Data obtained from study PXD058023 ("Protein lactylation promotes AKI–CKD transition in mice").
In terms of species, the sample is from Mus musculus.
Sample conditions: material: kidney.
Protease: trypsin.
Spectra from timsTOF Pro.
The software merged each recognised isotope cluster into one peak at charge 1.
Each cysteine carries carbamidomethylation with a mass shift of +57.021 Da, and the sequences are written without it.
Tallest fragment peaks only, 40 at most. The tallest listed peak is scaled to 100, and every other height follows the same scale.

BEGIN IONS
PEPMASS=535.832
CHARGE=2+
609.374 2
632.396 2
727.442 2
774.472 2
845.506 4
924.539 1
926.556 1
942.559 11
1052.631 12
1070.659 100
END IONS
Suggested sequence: KPAAAAVTK[+86.0368]K
Chance of being right: 80%
Also possible: KPAAAAVTKK[+86.0368] (10%)
Protein: Histone H1.2 (H1-2, P15864); Neutral mass: 1069.649 Da
Interpreted peaks (best match): b7 (609.374) | y5 (632.396) | y7 (774.472) | y8 (845.506) | b9 (924.539) | y9 (942.559) | precursor (1070.659)